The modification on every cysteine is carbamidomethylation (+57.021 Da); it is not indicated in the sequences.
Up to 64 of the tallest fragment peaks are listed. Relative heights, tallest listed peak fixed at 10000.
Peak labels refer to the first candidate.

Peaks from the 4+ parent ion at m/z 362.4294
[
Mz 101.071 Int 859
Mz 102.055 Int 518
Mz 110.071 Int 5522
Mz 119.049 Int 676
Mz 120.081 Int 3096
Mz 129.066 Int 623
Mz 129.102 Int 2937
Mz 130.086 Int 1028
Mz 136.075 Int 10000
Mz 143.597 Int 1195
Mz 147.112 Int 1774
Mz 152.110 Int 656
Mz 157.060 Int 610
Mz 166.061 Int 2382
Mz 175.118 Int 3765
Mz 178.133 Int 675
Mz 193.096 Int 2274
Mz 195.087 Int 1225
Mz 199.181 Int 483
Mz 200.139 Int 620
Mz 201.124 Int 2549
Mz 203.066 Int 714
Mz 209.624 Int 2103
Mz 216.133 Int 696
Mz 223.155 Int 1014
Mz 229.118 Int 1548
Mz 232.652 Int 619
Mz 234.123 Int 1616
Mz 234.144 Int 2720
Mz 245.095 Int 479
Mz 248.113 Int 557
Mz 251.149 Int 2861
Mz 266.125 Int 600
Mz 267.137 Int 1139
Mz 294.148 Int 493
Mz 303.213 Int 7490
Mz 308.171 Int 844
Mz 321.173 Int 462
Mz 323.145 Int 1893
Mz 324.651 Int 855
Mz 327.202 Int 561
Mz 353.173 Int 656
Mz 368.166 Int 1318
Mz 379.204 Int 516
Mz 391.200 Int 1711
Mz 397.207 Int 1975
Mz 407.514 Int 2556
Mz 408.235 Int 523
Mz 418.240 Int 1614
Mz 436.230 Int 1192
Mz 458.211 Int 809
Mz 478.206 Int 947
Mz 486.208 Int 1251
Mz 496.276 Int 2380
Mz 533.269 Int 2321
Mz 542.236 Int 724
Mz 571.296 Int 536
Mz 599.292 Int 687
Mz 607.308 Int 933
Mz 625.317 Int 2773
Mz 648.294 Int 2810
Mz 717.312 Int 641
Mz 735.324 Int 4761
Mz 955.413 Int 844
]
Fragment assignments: y(1) 175.118; y(2) 303.213; y(2)²⁺ 152.110; y(3) 418.240; y(3)²⁺ 209.624; y(4) 533.269; y(4)²⁺ 267.137; y(5) 648.294; y(5)²⁺ 324.651; y(6) 735.324; y(6)²⁺ 368.166; y(8) 955.413; y(8)²⁺ 478.206; y(10)²⁺ 542.236; y(11)³⁺ 407.514; y(2)-NH3²⁺ 143.597; y(6)-H2O 717.312; b(8)-H2O²⁺ 391.200; a(2) 199.181; GA-CO internal 101.071; GA internal 129.066; HG internal 195.087; SD internal 203.066; IH-CO internal 223.155; IH internal 251.149; HGA internal 266.125; IHG internal 308.171; HGAG internal 323.145; imm H 110.071; imm Y 136.075
Assignment: IIHGAGYSDDDKR (0.99)
Mass error: -1.0 ppm; Intensity explained: 60%; Cleavages seen: 9 of 12; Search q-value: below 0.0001; From protein: Guanine nucleotide-binding protein subunit alpha (MEDL_28336, A0A8S3S5V7); Taxon: Mytilus edulis; Residues the ladder does not order: G4-A5, G6-Y7

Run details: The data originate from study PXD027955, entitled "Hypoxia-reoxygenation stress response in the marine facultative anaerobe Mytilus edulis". The biological source of the sample is Mytilus edulis. enzyme=trypsin. The mass spectrometer was Q Exactive.